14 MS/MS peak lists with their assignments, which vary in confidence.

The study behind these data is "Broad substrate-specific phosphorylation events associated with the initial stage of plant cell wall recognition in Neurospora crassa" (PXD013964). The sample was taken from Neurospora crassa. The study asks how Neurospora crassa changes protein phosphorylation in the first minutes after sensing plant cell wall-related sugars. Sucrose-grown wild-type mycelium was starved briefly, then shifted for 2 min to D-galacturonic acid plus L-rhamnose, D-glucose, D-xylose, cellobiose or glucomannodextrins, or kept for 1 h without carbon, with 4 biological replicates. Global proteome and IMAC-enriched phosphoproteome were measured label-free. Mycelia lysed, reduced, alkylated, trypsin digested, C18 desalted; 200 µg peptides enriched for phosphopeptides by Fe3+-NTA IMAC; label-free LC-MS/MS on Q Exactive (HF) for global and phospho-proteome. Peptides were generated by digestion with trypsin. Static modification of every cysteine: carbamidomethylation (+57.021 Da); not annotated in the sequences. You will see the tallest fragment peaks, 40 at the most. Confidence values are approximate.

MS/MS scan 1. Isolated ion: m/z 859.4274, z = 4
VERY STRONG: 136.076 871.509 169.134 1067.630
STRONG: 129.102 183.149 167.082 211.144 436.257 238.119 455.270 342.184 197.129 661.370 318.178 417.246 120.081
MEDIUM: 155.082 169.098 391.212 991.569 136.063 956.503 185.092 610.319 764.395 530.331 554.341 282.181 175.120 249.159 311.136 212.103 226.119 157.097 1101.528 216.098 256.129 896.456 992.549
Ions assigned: y1-H2O (129.102), Imm-Y (136.076), b2-NH3 (211.144), int PSA-H2O (238.119), int PSA (256.129), int PLA (282.181), y3 (318.178), int PIM (342.184), y4 (417.246), y8++ (436.257), int PIML (455.270), y5 (530.331), int PIMLV (554.341), y6 (661.370), y8 (871.509), y10 (1067.630)
Matches:
1. VKESTSS(ph)PSAYPGSSPLAATNPSAPVPIMLVGNK	speculative, 25%
2. VKESTS(ph)SPSAYPGSSPLAATNPSAPVPIMLVGNK	speculative, 5%
3. VKES(ph)TSSPSAYPGSSPLAATNPSAPVPIMLVGNK	speculative, 5%
4. VKESTSSPSAY(ph)PGSSPLAATNPSAPVPIMLVGNK	speculative, 5%
The fragments leave the site open.

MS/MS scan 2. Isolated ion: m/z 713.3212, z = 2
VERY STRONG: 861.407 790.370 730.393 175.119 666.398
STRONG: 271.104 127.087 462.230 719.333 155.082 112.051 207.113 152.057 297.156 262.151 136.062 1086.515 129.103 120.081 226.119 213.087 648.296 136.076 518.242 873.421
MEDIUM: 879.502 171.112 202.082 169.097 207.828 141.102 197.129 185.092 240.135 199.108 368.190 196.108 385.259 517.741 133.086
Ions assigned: y1 (175.119), y2 (262.151), b5-H3PO4 (368.190), y4 (462.230), y6 (648.296), y7 (719.333), y8 (790.370), y9 (861.407), y12-H3PO4 (1086.515)
Matches:
1. GALGS(ph)VAAAADAESR	firm, 99%

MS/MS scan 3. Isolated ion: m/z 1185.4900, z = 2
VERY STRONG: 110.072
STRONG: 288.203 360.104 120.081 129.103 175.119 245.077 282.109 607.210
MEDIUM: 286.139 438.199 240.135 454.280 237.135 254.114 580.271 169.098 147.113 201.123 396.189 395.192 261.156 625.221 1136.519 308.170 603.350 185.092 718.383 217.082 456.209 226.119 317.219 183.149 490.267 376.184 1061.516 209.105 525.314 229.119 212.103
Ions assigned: Imm-H (110.072), Imm-F (120.081), y1-H2O (129.103), y1 (147.113), y2-NH3 (201.123), int AHV (308.170), y3 (317.219), int DDE (360.104), y4 (454.280), y5 (525.314), parent-H3PO4++ (1136.519)
Matches:
1. DDDERS(ph)DFGDEEILEAHVAK	tentative, 60%
2. DEDLDEDDFDVDEVDISDIR via the M+1 peak	speculative, 10%
Different peptides fit this precursor.

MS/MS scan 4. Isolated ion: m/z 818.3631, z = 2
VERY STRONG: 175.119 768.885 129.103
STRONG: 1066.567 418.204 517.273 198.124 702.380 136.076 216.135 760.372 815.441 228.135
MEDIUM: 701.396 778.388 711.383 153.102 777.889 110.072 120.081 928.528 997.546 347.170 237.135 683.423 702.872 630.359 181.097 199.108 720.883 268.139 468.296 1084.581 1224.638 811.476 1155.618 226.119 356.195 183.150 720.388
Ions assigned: y1 (175.119), b2-H2O (198.124), b2-NH3 (199.108), b2 (216.135), int VAG (228.135), y3 (347.170), b4-H3PO4 (356.195), y4 (418.204), y5 (517.273), y6 (630.359), y7 (701.396), y8 (815.441), y9 (928.528), y10-H3PO4 (997.546), y11-H3PO4 (1084.581), y12-H3PO4 (1155.618)
Matches:
1. KSS(ph)ASS(ph)LNAIVAGDR	fair, 75%
2. KS(ph)SASS(ph)LNAIVAGDR	speculative, 20%
The fragments leave the site open.

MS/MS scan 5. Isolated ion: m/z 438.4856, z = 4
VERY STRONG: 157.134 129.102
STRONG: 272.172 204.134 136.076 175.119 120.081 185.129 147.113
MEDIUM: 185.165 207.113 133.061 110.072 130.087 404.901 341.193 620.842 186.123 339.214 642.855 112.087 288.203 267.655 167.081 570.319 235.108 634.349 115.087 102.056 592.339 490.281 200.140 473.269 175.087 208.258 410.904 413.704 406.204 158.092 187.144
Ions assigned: Imm-R-NH3 (112.087), a2 (157.134), y1-NH3 (158.092), y1 (175.119), b2 (185.129), y2 (272.172), y3-H3PO4 (341.193), y11-H3PO4++ (592.339), y12-H3PO4++ (642.855)
Matches:
1. ALALTSATKPTRTS(ph)PR	speculative, 35%
2. ALALTS(ph)ATKPTRTSPR	speculative, 30%
3. ALALT(ph)SATKPTRTSPR	speculative, 15%
4. ALALTSAT(ph)KPTRTSPR	speculative, 5%
The fragments leave the site open.

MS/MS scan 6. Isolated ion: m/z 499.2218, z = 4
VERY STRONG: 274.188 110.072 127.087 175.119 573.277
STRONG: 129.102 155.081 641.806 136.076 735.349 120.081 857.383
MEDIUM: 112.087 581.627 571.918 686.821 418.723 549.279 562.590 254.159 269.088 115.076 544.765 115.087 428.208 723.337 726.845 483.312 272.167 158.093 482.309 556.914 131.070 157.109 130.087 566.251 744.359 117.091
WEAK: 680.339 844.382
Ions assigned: Imm-H (110.072), Imm-R-NH3 (112.087), Imm-F (120.081), Imm-Y (136.076), y1-H2O (157.109), y1-NH3 (158.093), y1 (175.119), y6++ (418.723), y10+++ (428.208), y8++ (544.765), y9++ (573.277), y10++ (641.806), y5 (680.339), y11++ (723.337)
Matches:
1. LPS(ph)GNYHGHDREQFTR	good, 85%

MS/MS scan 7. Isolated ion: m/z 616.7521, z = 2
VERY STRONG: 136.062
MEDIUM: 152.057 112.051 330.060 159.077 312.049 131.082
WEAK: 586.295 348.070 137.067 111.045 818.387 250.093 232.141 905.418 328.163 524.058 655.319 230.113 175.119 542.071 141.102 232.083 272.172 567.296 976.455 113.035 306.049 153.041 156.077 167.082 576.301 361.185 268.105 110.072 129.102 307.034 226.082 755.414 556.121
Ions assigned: a2 (131.082), b2 (159.077), y1 (175.119), b3 (230.113), y2 (232.141), y6-H3PO4++ (328.163), y3 (361.185), y5 (586.295), y6-H3PO4 (655.319), y7-H3PO4 (818.387), y8-H3PO4 (905.418), y9-H3PO4 (976.455)
Matches:
1. SAASYS(ph)PQEGR	firm, 98%

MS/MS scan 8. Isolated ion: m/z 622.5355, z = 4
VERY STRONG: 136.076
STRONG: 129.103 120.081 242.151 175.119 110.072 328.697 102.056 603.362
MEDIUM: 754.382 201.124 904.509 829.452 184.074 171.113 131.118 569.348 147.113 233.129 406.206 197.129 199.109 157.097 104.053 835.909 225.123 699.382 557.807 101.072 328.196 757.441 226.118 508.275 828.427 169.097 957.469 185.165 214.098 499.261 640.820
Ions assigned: Imm-H (110.072), Imm-Y (136.076), a2 (171.113), y1 (175.119), b2 (199.109), y4 (406.206), y12-H3PO4++ (640.820), y15-H3PO4++ (754.382), y16-H3PO4++ (835.909), y19-H3PO4++ (957.469)
Matches:
1. TPYGGATAYGGIGSRT(ph)PAWHSGSR	tentative, 60%
2. TPYGGATAYGGIGS(ph)RTPAWHSGSR	speculative, 25%
The fragments leave the site open.

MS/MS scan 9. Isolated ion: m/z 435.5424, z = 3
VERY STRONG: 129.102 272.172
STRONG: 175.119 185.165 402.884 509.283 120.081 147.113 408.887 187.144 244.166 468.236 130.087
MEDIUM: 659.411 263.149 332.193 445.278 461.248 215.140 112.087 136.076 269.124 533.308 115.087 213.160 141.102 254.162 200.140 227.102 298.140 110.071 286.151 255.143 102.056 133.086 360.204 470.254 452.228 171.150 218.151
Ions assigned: a1 (102.056), Imm-R-NH3 (112.087), y1 (175.119), y2-H2O (254.162), y2-NH3 (255.143), b2-NH3 (269.124), y2 (272.172), b2 (286.151), b6-H2O++ (360.204), parent-H3PO4+++ (402.884), y8-H3PO4++ (461.248), b8-H3PO4++ (468.236)
Matches:
1. ERPPRTES(ph)PR	good, 90%

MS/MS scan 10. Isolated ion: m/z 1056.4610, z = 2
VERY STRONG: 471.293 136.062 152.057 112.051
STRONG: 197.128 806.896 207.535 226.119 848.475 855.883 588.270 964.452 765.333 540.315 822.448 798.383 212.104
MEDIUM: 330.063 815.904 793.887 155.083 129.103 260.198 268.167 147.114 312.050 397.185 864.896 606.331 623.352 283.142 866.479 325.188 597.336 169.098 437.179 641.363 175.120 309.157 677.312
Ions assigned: y1-H2O (129.103), y1 (147.114), b2-H2O (197.128), int APG (226.119), y2 (260.198), b3-H2O (268.167), int PGAG (283.142), int PNL (325.188), int PGAGN (397.185), y4 (471.293), y5-H3PO4 (540.315), y6-H3PO4 (641.363), y20-H3PO4++ (864.896), y9-H3PO4 (866.479), y9 (964.452)
Matches:
1. LTAPGAGNGGGGAS(ph)PGATS(ph)PNLK	fair, 80%
2. LT(ph)APGAGNGGGGASPGATS(ph)PNLK	speculative, 5%
The fragments leave the site open.

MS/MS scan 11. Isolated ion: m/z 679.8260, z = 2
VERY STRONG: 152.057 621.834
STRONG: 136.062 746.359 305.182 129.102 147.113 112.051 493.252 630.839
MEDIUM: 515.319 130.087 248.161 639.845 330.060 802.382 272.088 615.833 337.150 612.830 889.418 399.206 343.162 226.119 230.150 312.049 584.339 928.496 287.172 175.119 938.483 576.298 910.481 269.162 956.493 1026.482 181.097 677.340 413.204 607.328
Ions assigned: y1-H2O (129.102), y1-NH3 (130.087), y1 (147.113), a2 (181.097), y2-H2O (230.150), y2 (248.161), y3-H2O (287.172), y3 (305.182), b3 (337.150), b4 (493.252), y5 (515.319), y6-H3PO4 (584.339), parent-H3PO4++ (630.839), b6 (677.340), b7-H3PO4 (746.359), b9-H3PO4 (956.493)
Matches:
1. (pyro)-QPQRPSS(ph)PLGTK	firm, 98%

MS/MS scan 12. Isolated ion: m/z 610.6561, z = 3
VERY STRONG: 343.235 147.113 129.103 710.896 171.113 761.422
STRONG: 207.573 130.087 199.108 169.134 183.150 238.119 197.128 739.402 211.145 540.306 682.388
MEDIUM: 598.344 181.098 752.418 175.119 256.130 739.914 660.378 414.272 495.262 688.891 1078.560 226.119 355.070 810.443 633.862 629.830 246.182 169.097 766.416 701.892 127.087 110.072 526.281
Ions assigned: y1-H2O (129.103), y1-NH3 (130.087), y1 (147.113), int PA (169.097), int PV-CO (169.134), int PT-CO (171.113), int PT-H2O (181.098), a2 (183.150), int PV (197.128), int PT (199.108), b2 (211.145), int GPA (226.119), int PTG-H2O (238.119), y2 (246.182), int PTG (256.130), y3 (343.235), y4 (414.272), y12-H3PO4++ (598.344), y13-H3PO4++ (633.862), y14-H3PO4++ (682.388), y15-H3PO4++ (710.896), y16-H3PO4++ (761.422)
Matches:
1. IPTGPAATSRPVS(ph)TAPVK	tentative, 60%
2. IPTGPAATSRPVST(ph)APVK	speculative, 15%
3. IPTGPAATS(ph)RPVSTAPVK	speculative, 15%
4. IPTGPAAT(ph)SRPVSTAPVK	speculative, 10%
The fragments leave the site open.

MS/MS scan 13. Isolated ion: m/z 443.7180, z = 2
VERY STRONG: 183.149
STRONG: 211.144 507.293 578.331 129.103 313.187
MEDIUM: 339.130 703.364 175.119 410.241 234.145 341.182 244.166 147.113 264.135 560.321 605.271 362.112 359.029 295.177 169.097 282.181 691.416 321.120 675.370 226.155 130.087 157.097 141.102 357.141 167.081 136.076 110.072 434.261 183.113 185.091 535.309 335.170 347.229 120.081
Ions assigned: y1-H2O (129.103), y1-NH3 (130.087), y1 (147.113), b2-H3PO4 (183.113), y2 (234.145), y3 (347.229), y4 (434.261), y5 (535.309), y7-H3PO4 (675.370)
Matches:
1. LS(ph)ATSLSK	good, 90%

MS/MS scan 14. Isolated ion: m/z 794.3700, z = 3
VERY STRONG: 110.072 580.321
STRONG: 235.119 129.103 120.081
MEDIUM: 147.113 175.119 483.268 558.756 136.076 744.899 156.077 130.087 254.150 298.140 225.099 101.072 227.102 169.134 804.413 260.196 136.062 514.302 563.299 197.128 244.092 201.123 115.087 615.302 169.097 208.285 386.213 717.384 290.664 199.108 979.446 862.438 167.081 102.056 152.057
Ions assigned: Imm-Q (101.072), Imm-H (110.072), Imm-F (120.081), y1 (175.119), int SH (225.099), b2 (235.119), int QD (244.092), y5++ (290.664), y3 (386.213), y4 (483.268), y5-NH3 (563.299), y5 (580.321), y6 (717.384), y7 (804.413)
Matches:
1. HPS(ph)FTQQAIQDLMSHPPPNR	tentative, 55%
2. HPSFT(ph)QQAIQDLMSHPPPNR	speculative, 30%
The fragments leave the site open.